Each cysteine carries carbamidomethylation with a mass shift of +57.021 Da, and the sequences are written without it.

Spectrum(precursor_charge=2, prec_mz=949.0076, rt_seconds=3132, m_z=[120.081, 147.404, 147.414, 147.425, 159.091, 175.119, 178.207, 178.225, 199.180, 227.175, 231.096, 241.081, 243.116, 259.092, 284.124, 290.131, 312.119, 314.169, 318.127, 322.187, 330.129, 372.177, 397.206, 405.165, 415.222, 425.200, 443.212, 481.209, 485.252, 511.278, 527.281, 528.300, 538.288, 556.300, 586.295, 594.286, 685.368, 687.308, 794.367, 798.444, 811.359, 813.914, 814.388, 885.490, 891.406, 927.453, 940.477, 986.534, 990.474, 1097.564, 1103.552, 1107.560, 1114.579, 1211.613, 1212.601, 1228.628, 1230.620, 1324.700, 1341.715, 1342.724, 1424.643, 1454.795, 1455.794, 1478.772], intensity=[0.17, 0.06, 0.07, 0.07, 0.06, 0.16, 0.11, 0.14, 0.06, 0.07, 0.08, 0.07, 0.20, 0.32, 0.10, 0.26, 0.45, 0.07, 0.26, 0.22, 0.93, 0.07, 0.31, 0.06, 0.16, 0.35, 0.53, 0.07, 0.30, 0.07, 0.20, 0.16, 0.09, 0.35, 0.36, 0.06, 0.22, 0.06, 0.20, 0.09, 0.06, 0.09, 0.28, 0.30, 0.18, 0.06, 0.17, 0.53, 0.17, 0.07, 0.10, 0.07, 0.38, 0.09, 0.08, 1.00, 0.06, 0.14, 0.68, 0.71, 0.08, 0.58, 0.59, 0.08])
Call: EEAILLNQTSLVTYFR, very high, 99%
Modified residues: none | Theoretical neutral mass: 1895.9993 Da | Mass error: +0.7 ppm | Cleavages seen: 14 of 15 | Measured neutral mass: 1896.001 Da | Order taken from the database: none
Ion assignments: 175.119 -> y1; 322.187 -> y2; 485.252 -> y3; 586.295 -> y4; 685.368 -> y5; 798.444 -> y6; 885.490 -> y7; 986.534 -> y8; 1114.579 -> y9; 1228.628 -> y10; 1341.715 -> y11; 1454.795 -> y12; 259.092 -> b2; 330.129 -> b3; 443.212 -> b4; 556.300 -> b5; 1097.564 -> y9-NH3; 1211.613 -> y10-NH3; 1324.700 -> y11-NH3; 241.081 -> b2-H2O; 312.119 -> b3-H2O; 425.200 -> b4-H2O; 538.288 -> b5-H2O; 231.096 -> a2; 415.222 -> a4; 528.300 -> a5; 940.477 -> p-NH3^2+; 199.180 -> int(IL-CO); 227.175 -> int(IL); 314.169 -> int(EAI); 120.081 -> imm. F; 1212.601 -> y10-NH3 isotope; 1342.724 -> y11 isotope; 1455.794 -> y12 isotope

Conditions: The sample: run type: standard; material: synthetic tryptic peptide pool. Mass spectrometer: Orbitrap Fusion ETD. Fragmentation method: HCD. Sample: chemically synthesised peptides.